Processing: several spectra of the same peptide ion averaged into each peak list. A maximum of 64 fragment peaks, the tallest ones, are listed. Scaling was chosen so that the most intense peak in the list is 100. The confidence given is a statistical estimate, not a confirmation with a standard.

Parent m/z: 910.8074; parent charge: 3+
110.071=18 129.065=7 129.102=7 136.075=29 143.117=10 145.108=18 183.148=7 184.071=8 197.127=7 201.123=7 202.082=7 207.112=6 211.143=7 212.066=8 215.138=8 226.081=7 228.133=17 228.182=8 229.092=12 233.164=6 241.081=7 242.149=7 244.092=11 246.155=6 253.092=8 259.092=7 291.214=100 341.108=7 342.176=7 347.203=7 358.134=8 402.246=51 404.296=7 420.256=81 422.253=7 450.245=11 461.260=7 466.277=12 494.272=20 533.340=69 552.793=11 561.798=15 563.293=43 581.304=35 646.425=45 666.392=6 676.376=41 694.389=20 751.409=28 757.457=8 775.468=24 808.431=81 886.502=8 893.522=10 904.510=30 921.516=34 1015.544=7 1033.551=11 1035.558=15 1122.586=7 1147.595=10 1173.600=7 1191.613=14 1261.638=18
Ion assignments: y1 = 291.214, y2 = 420.256, b7 = 808.431, y3 = 533.340, y2-H2O = 402.246, y4 = 646.425, b4-H2O = 563.293, b5-H2O = 676.376, b4 = 581.304, b8 = 921.516, y6 = 904.510, b6 = 751.409, y5 = 775.468, b5 = 694.389, b3 = 494.272, whole tag = 145.108, y9 = 1261.638, internal LN = 228.133, b9 = 1035.558, b11-H2O = 1191.613, internal NN = 229.092, a3 = 466.277, y7 = 1033.551, internal NE = 244.092, y8 = 1147.595, a8 = 893.522, internal NS-H2O = 184.071, y6-H2O = 886.502, internal NNE = 358.134, y5-H2O = 757.457, b2 = 347.203, internal EE-H2O = 241.081, internal SL = 201.123, internal EE = 259.092, y7-H2O = 1015.544, internal NS = 202.082, internal INN = 342.176, internal NE-H2O = 226.081, b10 = 1122.586, a5 = 666.392, b1 = 246.155
Putative peptide: [iTRAQ4plex]-TTFSLGGLNSSFINNEEELIEK[iTRAQ4plex], very strong
Mods: an iTRAQ 4-plex tag on the N-terminus and an iTRAQ 4-plex tag on K22 | Elemental formula: C115[13C]6H192N28[15N]2O41 | Bonds covered: 19 of 21

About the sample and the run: Taxon: Plasmodium falciparum. Ions fragmented via HCD.